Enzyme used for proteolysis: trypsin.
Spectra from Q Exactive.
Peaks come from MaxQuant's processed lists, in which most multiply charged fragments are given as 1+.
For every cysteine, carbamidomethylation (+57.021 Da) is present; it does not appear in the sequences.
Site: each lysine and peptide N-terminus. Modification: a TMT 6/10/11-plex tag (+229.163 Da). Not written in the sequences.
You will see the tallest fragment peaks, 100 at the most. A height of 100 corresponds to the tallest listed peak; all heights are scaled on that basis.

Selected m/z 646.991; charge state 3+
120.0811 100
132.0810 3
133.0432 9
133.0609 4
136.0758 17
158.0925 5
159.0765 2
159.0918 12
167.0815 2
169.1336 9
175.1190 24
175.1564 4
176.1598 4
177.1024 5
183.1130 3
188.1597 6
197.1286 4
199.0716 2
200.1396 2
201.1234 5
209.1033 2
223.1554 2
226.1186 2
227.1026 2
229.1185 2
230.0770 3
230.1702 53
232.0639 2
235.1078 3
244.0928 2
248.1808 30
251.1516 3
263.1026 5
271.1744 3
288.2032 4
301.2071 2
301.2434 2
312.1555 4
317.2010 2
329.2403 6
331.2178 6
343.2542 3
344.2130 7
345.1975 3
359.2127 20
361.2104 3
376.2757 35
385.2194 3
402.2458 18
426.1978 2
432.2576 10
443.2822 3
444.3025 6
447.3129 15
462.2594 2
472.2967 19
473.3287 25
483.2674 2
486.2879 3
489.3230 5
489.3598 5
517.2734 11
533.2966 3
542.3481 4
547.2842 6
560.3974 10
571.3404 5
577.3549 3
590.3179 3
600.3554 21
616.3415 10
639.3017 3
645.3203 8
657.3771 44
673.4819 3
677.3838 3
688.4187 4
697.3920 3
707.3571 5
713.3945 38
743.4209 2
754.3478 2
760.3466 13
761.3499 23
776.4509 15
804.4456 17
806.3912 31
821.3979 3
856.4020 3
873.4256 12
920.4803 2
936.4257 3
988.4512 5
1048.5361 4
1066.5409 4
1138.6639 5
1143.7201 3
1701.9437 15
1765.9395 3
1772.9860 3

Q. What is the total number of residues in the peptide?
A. Residue count: 14.

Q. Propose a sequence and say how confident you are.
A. EIQGFFDCPVDNLR
Confidence: very high
Alternatives: -

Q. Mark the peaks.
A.
120.08,F immonium
230.17,whole tag
657.38,b4
713.39,y6
175.12,y1
600.36,b3
359.21,b1
472.30,b2
402.25,y3
804.45,b5
776.45,a5
873.43,y7
517.27,y4
616.34,y5
169.13,int PV-CO
133.04,C(cam) immonium
444.30,a2
331.22,a1
263.10,int FD
988.45,y8
158.09,y1-NH3
312.16,int PVD
288.20,y2
1066.54,b7
197.13,int PV
1048.54,b7-H2O
385.22,y3-NH3
230.08,int DN
271.17,y2-NH3
235.11,int FD-CO
856.40,y7-NH3
426.20,int PVDN